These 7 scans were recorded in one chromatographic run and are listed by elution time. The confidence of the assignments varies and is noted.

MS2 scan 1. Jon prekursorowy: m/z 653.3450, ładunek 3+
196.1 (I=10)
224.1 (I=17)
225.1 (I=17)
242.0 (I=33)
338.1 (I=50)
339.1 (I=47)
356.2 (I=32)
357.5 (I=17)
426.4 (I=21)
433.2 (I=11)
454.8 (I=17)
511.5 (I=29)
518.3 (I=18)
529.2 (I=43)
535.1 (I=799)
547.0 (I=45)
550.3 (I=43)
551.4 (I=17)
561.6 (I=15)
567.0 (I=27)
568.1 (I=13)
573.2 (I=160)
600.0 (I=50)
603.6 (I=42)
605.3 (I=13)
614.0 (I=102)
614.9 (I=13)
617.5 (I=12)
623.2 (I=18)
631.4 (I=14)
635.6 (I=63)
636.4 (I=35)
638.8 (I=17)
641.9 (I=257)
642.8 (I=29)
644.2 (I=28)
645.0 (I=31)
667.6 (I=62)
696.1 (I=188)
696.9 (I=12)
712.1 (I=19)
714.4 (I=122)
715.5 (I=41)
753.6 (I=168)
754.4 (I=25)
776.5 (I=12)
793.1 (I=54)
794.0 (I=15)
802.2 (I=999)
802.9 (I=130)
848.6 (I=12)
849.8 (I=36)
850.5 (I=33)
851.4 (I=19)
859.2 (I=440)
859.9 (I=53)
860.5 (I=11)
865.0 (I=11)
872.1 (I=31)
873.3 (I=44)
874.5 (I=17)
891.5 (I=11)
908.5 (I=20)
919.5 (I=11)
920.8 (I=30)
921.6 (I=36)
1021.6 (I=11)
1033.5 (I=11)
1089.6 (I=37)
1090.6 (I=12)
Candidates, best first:
1) QLNPN(deam)GGAIALGHPVGASGAR (high, 98%)
Calculated monoisotopic mass: 1957.0130 Da
Precursor neutral mass: 1957.013 Da
Peak assignments: 714.4 (y_8) | 908.5 (y_10) | 511.5 (y_11^2+) | 547.0 (y_12^2+) | 603.6 (y_13^2+) | 667.6 (y_15^2+) | 696.1 (y_16^2+) | 753.6 (y_17^2+) | 802.2 (y_18^2+) | 535.1 (y_18^3+) | 859.2 (y_19^2+) | 573.2 (y_19^3+) | 242.0 (b_2) | 356.2 (b_3) | 338.1 (b_3-H2O) | 550.3 (b_5-H2O) | 1089.6 (b_12-H2O) | 614.0 (b_13-H2O^2+) | 551.4 (b_5-H2O M+1) | 715.5 (y_8 M+1) | 1090.6 (b_12-H2O M+1)

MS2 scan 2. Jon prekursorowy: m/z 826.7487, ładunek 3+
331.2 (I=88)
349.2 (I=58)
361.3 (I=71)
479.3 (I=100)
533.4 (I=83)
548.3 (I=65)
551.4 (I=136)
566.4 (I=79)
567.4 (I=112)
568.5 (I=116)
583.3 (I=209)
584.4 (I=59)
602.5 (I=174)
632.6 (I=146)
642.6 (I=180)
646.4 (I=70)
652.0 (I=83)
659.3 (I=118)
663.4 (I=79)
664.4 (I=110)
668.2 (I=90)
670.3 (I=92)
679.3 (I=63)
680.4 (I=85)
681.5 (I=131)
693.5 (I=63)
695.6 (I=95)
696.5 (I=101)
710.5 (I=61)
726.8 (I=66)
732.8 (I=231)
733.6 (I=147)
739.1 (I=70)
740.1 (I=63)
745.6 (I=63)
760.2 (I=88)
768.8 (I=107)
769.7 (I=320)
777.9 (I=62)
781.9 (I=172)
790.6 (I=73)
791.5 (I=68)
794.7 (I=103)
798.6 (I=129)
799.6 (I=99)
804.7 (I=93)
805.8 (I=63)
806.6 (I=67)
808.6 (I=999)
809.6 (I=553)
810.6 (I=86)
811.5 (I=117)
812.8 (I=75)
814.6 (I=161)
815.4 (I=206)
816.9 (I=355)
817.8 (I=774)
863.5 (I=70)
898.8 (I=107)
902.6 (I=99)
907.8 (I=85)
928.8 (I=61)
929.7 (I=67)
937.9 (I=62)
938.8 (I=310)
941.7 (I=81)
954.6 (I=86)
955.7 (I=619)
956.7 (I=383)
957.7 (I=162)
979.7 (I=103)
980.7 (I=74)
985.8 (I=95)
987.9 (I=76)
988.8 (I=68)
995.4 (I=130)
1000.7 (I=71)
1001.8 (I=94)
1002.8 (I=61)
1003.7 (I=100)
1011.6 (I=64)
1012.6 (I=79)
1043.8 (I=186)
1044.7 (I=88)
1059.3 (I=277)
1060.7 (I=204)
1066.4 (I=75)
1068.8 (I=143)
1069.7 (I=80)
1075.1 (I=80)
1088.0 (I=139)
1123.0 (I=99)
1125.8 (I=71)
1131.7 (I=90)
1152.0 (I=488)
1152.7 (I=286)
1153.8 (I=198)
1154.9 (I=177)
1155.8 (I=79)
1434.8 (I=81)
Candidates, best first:
1) SQIFSTAADNQTAVDINVLQGER with an M+1 precursor (fairly high, 90%)
Calculated monoisotopic mass: 2476.2194 Da
Precursor neutral mass: 2477.224 Da (M+1 peak)
Peak assignments: 361.3 (y_3) | 602.5 (y_5) | 815.4 (y_7) | 928.8 (y_8) | 1043.8 (y_9) | 907.8 (y_17^2+) | 1001.8 (y_19^2+) | 1075.1 (y_20^2+) | 1131.7 (y_21^2+) | 664.4 (b_6) | 806.6 (b_8) | 1434.8 (b_14) | 938.8 (b_18^2+) | 995.4 (b_19^2+) | 1059.3 (b_20^2+) | 1088.0 (b_21^2+) | 1152.0 (b_22^2+) | 646.4 (b_6-H2O) | 929.7 (b_18-H2O^2+) | 1044.7 (y_9 M+1)

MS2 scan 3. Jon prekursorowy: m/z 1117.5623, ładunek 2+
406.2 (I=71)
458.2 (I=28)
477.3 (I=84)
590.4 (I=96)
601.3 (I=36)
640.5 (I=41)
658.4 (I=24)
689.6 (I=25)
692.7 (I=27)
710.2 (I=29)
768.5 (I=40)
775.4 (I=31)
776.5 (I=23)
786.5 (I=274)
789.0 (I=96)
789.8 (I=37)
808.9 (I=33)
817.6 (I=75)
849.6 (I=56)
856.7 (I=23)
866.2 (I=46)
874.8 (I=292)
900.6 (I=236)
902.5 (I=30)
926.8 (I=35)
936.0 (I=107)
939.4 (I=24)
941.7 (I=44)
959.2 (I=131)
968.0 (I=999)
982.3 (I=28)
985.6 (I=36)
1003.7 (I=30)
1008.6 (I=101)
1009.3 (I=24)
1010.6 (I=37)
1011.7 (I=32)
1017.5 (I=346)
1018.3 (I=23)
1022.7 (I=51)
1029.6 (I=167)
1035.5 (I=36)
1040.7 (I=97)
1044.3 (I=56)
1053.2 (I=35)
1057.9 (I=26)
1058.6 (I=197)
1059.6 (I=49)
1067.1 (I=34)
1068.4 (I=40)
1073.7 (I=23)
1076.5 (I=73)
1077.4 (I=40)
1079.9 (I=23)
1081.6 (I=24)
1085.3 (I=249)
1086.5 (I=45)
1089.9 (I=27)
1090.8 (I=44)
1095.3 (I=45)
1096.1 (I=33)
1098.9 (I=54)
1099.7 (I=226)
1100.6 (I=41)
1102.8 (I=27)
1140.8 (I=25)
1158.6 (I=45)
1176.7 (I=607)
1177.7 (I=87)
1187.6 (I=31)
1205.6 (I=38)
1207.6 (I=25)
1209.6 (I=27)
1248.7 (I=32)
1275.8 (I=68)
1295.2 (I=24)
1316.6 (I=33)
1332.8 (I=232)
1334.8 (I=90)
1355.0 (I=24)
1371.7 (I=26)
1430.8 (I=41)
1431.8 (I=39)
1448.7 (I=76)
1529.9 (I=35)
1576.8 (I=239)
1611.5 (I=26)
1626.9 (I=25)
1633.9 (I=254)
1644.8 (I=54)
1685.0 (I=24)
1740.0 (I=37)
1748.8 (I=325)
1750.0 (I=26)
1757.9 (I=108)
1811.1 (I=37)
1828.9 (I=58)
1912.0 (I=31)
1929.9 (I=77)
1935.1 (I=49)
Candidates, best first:
1) TVVWN(deam)GPM(ox)GVFENPVLATGTK (high, 98%)
Calculated monoisotopic mass: 2233.1089 Da
Precursor neutral mass: 2233.110 Da
Peak assignments: 406.2 (y_4) | 477.3 (y_5) | 590.4 (y_6) | 689.6 (y_7) | 786.5 (y_8) | 900.6 (y_9) | 1029.6 (y_10) | 1176.7 (y_11) | 1275.8 (y_12) | 1332.8 (y_13) | 1576.8 (y_15) | 789.0 (y_15^2+) | 1633.9 (y_16) | 817.6 (y_16^2+) | 1748.8 (y_17) | 874.8 (y_17^2+) | 1935.1 (y_18) | 968.0 (y_18^2+) | 1017.5 (y_19^2+) | 1067.1 (y_20^2+) | 601.3 (b_5) | 658.4 (b_6) | 902.5 (b_8) | 1058.6 (b_10) | 1205.6 (b_11) | 1334.8 (b_12) | 1448.7 (b_13) | 1644.8 (b_15) | 1757.9 (b_16) | 1828.9 (b_17) | 768.5 (y_8-H2O) | 1158.6 (y_11-H2O) | 959.2 (y_18-H2O^2+) | 1008.6 (y_19-H2O^2+) | 1040.7 (b_10-H2O) | 1187.6 (b_11-H2O) | 1316.6 (b_12-H2O) | 1740.0 (b_16-H2O) | 1912.0 (b_18-H2O) | 458.2 (a_4) | 1059.6 (b_10 M+1) | 1177.7 (y_11 M+1) | 1750.0 (y_17 M+1)

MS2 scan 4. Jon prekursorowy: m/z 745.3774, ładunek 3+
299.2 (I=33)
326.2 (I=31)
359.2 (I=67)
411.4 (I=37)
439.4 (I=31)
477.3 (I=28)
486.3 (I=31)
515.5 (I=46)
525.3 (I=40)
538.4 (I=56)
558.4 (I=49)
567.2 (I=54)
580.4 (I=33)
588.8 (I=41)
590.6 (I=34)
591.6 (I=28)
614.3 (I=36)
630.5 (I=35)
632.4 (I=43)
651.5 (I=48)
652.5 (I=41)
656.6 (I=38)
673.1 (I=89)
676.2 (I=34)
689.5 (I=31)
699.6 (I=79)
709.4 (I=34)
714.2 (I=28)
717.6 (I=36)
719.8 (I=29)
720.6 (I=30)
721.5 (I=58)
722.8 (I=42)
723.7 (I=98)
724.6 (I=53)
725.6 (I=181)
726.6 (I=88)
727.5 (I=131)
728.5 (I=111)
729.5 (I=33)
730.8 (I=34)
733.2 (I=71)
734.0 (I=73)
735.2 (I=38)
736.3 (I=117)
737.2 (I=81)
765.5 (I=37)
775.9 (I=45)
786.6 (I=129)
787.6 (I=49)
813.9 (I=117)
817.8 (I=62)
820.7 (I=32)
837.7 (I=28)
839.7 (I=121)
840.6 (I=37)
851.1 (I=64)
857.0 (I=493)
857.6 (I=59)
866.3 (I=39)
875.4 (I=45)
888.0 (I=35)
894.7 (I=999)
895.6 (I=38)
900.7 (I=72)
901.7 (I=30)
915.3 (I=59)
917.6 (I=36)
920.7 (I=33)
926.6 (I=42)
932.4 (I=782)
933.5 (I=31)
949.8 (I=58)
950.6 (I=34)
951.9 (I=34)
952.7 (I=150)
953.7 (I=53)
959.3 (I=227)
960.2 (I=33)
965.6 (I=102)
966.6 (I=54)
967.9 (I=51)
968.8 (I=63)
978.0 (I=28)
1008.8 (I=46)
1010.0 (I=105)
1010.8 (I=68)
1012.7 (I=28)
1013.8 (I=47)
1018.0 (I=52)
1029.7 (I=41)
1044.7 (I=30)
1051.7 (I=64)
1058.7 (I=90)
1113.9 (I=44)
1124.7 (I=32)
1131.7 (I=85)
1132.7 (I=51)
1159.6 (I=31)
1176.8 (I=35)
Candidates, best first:
1) TVVWN(deam)GPM(ox)GVFENPVLATGTK (medium, 75%)
2) anything else (very low, 25%)
Precursor neutral mass: 2233.110 Da
Peak assignments: 477.3 (y_5) | 590.6 (y_6) | 689.5 (y_7) | 786.6 (y_8) | 900.7 (y_9) | 1029.7 (y_10) | 1176.8 (y_11) | 486.3 (b_4) | 965.6 (b_18^2+) | 813.9 (b_15-H2O^2+) | 727.5 (a_7) | 959.3 (y_18-H2O^2+ or b_9) | 1058.7 (b_10 or y_20-NH3^2+) | 787.6 (y_8 M+1) | 901.7 (y_9 M+1)

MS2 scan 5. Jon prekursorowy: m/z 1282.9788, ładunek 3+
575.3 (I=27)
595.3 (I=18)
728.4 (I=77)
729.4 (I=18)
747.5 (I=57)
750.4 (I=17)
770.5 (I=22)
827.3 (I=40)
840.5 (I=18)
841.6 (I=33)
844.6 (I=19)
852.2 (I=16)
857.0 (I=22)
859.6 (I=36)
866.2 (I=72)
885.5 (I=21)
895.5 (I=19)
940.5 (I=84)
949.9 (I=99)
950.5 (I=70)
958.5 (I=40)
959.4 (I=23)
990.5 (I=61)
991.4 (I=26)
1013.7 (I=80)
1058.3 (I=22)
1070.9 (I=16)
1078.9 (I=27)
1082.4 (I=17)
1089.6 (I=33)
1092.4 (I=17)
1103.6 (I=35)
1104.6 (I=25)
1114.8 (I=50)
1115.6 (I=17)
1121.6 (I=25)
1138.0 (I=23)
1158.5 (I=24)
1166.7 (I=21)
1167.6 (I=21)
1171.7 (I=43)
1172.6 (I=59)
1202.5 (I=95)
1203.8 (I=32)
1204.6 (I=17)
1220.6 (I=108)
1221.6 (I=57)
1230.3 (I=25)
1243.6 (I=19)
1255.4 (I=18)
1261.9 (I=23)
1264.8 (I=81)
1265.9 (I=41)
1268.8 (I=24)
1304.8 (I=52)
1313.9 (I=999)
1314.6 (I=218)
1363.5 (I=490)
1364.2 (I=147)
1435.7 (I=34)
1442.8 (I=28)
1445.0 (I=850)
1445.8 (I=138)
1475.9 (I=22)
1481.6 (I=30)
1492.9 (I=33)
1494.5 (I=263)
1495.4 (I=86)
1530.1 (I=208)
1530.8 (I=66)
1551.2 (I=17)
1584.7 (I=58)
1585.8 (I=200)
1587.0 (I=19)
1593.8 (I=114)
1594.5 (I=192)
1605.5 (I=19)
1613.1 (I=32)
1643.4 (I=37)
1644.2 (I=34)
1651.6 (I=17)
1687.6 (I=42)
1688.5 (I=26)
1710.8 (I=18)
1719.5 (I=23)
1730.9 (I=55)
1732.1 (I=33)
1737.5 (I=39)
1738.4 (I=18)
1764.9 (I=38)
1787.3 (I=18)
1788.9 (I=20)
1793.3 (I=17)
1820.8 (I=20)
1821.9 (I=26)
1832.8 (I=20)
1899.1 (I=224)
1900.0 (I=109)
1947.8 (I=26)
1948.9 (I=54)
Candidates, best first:
1) DGSITSVQAVYVPADDLTDPAPATTFTHLDATTVLSR with an M+1 precursor (high, 99%)
Calculated monoisotopic mass: 3844.9007 Da
Precursor neutral mass: 3845.915 Da (M+1 peak)
Peak assignments: 575.3 (y_5) | 747.5 (y_7) | 1730.9 (y_16) | 1899.1 (y_18) | 949.9 (y_18^2+) | 1114.8 (y_21^2+) | 1313.9 (y_25^2+) | 1363.5 (y_26^2+) | 1445.0 (y_27^2+) | 1494.5 (y_28^2+) | 1530.1 (y_29^2+) | 1593.8 (y_30^2+) | 1643.4 (y_31^2+) | 1737.5 (y_33^2+) | 859.6 (b_9) | 1121.6 (b_11) | 1220.6 (b_12) | 1947.8 (b_19) | 1492.9 (b_29^2+) | 1585.8 (b_31^2+) | 940.5 (b_10-H2O) | 1103.6 (b_11-H2O) | 1202.5 (b_12-H2O) | 1221.6 (b_12 M+1) | 1900.0 (y_18 M+1)

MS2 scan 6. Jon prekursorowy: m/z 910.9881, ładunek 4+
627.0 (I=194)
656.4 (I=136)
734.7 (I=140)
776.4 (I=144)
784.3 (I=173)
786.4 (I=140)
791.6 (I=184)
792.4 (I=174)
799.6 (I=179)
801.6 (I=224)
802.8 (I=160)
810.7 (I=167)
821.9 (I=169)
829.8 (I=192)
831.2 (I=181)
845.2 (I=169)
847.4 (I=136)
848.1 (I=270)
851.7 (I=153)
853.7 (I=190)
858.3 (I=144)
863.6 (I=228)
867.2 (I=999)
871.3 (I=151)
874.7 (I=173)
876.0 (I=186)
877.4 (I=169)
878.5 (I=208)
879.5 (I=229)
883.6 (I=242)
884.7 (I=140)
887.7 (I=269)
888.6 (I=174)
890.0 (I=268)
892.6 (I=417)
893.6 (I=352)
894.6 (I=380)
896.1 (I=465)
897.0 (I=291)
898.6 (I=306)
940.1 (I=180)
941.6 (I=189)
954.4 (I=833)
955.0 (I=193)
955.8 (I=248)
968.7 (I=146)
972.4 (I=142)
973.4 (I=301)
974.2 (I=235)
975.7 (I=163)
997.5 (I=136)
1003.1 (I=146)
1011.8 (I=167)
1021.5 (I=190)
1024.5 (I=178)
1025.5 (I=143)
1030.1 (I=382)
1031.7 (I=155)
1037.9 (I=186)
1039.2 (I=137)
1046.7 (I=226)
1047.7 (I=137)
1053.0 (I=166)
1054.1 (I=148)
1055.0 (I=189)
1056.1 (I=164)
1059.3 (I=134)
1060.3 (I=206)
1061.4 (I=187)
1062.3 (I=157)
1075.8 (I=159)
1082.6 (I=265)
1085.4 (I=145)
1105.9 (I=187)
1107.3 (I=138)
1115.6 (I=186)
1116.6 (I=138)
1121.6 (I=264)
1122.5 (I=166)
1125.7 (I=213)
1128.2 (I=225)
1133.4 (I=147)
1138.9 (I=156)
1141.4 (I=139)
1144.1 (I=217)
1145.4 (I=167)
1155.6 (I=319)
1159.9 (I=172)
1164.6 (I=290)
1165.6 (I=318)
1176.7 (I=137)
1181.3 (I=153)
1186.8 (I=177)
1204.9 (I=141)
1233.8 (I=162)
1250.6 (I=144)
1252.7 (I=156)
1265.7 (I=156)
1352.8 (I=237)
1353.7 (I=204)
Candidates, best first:
1) ADEVLQQAVQGITDLINVPGLINLDFADVQTAMK with an M+1 precursor (medium, 80%)
2) anything else (very low, 20%)
Precursor neutral mass: 3639.923 Da (M+1 peak)
Peak assignments: 863.6 (y_8) | 1125.7 (y_10) | 1352.8 (y_12) | 867.2 (y_16^2+) | 973.4 (y_18^2+) | 1030.1 (y_19^2+) | 656.4 (b_6) | 784.3 (b_7) | 1082.6 (b_10) | 1252.7 (b_12) | 1003.1 (b_19^2+) | 1031.7 (b_20^2+) | 896.1 (b_17-H2O^2+) | 954.4 (b_9 or b_18^2+)

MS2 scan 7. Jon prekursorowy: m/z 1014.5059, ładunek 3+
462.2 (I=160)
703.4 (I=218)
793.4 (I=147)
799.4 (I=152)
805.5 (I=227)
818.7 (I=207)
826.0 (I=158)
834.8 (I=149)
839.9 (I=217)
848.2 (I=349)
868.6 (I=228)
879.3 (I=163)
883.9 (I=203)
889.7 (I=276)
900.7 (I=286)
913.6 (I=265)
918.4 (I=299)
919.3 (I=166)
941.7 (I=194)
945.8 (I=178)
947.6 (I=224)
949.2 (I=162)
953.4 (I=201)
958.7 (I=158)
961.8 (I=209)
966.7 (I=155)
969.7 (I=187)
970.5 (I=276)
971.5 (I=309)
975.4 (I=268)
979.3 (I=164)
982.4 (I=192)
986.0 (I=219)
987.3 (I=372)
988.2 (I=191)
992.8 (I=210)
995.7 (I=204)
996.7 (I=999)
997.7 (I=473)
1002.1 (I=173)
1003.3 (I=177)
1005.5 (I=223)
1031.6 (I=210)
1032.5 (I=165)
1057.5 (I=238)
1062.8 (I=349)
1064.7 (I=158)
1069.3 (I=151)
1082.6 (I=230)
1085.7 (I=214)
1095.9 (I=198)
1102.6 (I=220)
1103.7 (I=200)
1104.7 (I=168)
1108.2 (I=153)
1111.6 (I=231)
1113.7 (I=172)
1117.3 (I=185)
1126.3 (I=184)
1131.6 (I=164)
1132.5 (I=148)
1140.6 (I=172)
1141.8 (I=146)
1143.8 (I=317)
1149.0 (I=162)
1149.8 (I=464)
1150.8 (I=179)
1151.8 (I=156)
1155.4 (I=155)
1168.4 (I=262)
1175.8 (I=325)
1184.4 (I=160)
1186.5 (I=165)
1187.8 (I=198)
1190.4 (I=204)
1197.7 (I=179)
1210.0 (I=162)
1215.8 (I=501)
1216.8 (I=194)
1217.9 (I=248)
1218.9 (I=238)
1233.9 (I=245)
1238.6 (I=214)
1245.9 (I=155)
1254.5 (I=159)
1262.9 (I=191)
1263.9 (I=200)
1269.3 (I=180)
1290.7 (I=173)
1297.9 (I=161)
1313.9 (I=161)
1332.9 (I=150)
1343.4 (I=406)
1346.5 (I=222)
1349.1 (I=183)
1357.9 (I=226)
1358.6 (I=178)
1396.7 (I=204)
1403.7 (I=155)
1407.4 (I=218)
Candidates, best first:
1) YRELQDIIAIMGMDELSDEDKLTVSR with an M+1 precursor (high, 99%)
Calculated monoisotopic mass: 3039.4893 Da
Precursor neutral mass: 3040.496 Da (M+1 peak)
Peak assignments: 462.2 (y_4) | 703.4 (y_6) | 818.7 (y_7) | 947.6 (y_8) | 1062.8 (y_9) | 1149.8 (y_10) | 1262.9 (y_11) | 848.2 (y_15^2+) | 913.6 (y_16^2+) | 805.5 (b_6) | 1031.6 (b_8) | 1102.6 (b_9) | 1215.8 (b_10) | 1233.9 (b_21^2+) | 1032.5 (b_8 M+1) | 1150.8 (y_10 M+1) | 1216.8 (b_10 M+1)

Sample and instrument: Recorded for this sample: medium: YCFA medium. Digestion of the proteins employed trypsin. Fragmentation = CID. Low-resolution MS/MS; allow 0.5 m/z on fragment masses.